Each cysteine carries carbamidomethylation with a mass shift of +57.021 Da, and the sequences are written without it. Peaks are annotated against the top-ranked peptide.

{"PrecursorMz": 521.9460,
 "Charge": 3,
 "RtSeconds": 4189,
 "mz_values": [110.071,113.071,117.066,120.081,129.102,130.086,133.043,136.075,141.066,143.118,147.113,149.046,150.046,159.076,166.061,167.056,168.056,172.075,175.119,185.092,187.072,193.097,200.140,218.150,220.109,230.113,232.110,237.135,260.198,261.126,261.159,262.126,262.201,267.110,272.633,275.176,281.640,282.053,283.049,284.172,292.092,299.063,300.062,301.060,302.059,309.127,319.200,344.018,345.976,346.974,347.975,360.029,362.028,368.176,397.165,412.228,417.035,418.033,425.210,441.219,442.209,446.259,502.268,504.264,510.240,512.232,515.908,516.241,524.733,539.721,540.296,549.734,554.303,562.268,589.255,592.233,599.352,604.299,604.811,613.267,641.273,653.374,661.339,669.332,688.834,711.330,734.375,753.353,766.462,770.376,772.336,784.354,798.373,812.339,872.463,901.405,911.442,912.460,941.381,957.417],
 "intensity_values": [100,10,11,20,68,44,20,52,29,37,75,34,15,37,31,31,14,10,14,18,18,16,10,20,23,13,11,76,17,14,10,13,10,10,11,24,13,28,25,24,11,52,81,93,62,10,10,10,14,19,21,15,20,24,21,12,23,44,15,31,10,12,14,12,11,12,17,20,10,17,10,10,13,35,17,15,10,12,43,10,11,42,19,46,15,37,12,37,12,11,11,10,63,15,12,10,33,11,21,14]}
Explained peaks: y1 +K (147.113) | y2 +H (284.172) | y3 +Q (412.228) | y4 +Q (540.296) | y5 +L (653.374) | y6 +I (766.462) | b3 +(ac)-RQN (441.219) | b4 +L (554.303) | b5 +D (669.332) | b6 +E (798.373) | y1-18 (129.102) | y1-17 (130.086) | b8-17(2+) (504.264) | a6 (770.376) | immonium H (110.071)
Peptide candidates: {"(ac)-RQNLDEILQQHK": "70%"}
Precursor neutral mass: 1562.816 Da

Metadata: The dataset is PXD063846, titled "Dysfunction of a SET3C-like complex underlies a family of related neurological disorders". The sample analysed here came from Mus musculus. Sample details: strain: Flp-In T-REx 293; material: cells; genotype: TBLR1 knockout; treatment: bait: wild-type TBLR1-mCherry. Proteins were cut into peptides with trypsin. Fragmented by HCD.